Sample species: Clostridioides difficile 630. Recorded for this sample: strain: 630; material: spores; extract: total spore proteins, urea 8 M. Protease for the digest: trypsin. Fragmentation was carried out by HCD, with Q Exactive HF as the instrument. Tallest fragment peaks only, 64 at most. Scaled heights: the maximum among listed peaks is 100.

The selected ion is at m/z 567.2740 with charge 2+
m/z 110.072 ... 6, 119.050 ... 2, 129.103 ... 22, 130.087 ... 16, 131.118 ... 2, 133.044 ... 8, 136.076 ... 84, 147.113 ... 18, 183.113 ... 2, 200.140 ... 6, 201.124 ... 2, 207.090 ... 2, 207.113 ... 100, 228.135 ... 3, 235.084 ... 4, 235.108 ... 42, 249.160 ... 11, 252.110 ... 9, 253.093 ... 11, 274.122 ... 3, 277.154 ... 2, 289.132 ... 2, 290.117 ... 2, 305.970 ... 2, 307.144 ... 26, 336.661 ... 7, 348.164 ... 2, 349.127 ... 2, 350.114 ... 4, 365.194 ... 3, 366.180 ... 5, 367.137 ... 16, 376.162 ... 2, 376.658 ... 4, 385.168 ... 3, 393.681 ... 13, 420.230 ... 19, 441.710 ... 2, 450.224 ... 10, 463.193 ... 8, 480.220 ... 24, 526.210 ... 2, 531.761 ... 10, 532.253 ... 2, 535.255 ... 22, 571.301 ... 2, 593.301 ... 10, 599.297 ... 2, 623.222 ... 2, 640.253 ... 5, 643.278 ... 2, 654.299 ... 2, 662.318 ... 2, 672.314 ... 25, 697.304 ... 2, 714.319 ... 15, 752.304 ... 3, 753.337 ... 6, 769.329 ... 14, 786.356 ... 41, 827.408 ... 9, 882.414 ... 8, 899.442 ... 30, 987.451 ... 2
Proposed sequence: AYINHDLC[Carbamidomethyl]K - confident
Mods: carbamidomethylation on C8
Calculated mass: 1132.5335 Da
Share of listed intensity explained: 90%
Backbone bonds with an ion: 8 of 8
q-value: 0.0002
Species: Clostridioides difficile
Assigned peaks:
* 110.072 = imm. H
* 129.103 = y1-18
* 130.087 = y1-17
* 133.044 = imm. C(cam)
* 136.076 = imm. Y
* 147.113 = y1
* 200.140 = internal-IN-28
* 207.113 = a2
* 228.135 = internal-IN
* 235.108 = b2
* 249.160 = internal-YI-28
* 252.110 = internal-NH
* 253.093 = internal-HD
* 274.122 = internal-LC[Carbamidomethyl]
* 277.154 = internal-YI
* 289.132 = y2-18
* 290.117 = y2-17
* 307.144 = y2
* 336.661 = y5^2
* 365.194 = internal-INH
* 366.180 = internal-HDL
* 367.137 = internal-NHD
* 385.168 = y6-17^2
* 393.681 = y6^2
* 420.230 = y3
* 441.710 = y7-17^2
* 450.224 = y7^2
* 480.220 = internal-INHD
* 526.210 = internal-HDLC[Carbamidomethyl]
* 531.761 = y8^2
* 535.255 = y4
* 571.301 = a5
* 599.297 = b5
* 654.299 = y5-18
* 672.314 = y5
* 714.319 = b6
* 769.329 = y6-17
* 786.356 = y6
* 827.408 = b7
* 882.414 = y7-17
* 899.442 = y7